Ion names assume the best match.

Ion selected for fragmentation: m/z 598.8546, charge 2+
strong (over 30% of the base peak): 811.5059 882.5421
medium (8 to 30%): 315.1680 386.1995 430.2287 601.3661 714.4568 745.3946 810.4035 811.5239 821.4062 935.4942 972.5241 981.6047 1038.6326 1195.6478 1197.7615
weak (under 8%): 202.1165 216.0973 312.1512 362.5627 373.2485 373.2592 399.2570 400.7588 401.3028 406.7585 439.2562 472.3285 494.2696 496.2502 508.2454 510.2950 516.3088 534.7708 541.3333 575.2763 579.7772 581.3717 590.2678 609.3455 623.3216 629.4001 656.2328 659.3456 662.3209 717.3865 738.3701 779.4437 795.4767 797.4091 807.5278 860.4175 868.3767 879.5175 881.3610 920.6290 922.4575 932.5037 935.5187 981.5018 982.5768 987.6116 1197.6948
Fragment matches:
y3+ +VVR: 373.26
y5+ +ID: 601.37
y6+ +I: 714.46
y7+ +P: 811.51
y8+ +A: 882.54
y9+ +V: 981.60
y10+ +G: 1038.63
b2+ +(cam)-TG: 216.10
b3+ +V: 315.17
b4+ +A: 386.20
internal PIID: 439.26
Suggested sequence: (cam)-TGVAPIIDVVR [high]
Modified residues: carbamidomethylation on the N-terminus
Elemental formula: C53H93N15O16
Monoisotopic mass: 1195.6925 Da
Precursor error: +1.8 ppm
Matched intensity: 47%

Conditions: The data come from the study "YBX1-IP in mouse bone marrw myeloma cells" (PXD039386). The sample analysed here came from Mus musculus. Proteins interacting with YBX1 were immunoprecipitated from total lysate of mouse bone marrow myeloma cells using a YBX1 antibody and identified by mass spectrometry. Experimental condition: material: bone marrow myeloma cells; treatment: immunoprecipitation with anti-YBX1 antibody; extract: YBX1 immunoprecipitate, in-gel trypsin digest. The proteins had been digested by trypsin. The mass spectrometer used was Q Exactive HF, with CID as the fragmentation method.